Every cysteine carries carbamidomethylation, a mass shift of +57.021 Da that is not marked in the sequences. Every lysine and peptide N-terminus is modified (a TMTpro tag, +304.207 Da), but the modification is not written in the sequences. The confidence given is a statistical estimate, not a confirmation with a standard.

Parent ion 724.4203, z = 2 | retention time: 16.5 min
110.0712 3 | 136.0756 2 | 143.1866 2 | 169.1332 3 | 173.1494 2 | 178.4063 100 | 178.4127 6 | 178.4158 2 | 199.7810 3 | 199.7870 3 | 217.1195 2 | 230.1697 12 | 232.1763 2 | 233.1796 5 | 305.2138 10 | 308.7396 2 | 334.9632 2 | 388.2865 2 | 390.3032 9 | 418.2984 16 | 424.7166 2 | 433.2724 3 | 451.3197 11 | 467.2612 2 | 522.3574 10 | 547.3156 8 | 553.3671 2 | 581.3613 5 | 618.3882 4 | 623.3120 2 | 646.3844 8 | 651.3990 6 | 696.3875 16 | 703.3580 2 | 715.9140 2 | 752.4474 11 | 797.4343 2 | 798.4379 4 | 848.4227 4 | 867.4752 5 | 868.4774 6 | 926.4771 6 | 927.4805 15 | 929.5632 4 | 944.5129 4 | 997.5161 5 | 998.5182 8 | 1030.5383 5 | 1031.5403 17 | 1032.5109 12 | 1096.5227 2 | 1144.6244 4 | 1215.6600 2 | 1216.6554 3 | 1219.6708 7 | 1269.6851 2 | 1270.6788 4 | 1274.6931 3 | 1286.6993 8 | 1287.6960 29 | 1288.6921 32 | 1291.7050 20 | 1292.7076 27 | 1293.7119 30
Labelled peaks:
451.32: y1 +K
522.36: y2 +A
651.40: y3 +E
752.45: y4 +T
867.48: y5 +D
1030.54: y6 +Y
418.30: b1 +L
581.36: b2 +Y
696.39: b3 +D
797.43: b4 +T
926.48: b5 +E
997.52: b6 +A
390.30: a1
553.37: a2
136.08: imm Y
305.21: cleaved tag
Interpretation: LYDTEAK (confidence 99%)
PTMs: only the fixed ones; Monoisotopic mass: 1446.8215 Da; Mass error: +3.1 ppm; Explained intensity: 22%; Bonds covered: 6 of 6; From protein: WD repeat-containing protein 91 (WDR91, A4D1P6); Position in protein: 477-483; Species: Homo sapiens; Order not fixed by the main ion series: none

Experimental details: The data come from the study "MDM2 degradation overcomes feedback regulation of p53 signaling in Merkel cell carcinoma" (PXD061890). Sampled organism(s): Homo sapiens. Protease: trypsin. Run on Orbitrap Fusion Lumos, fragmented with HCD.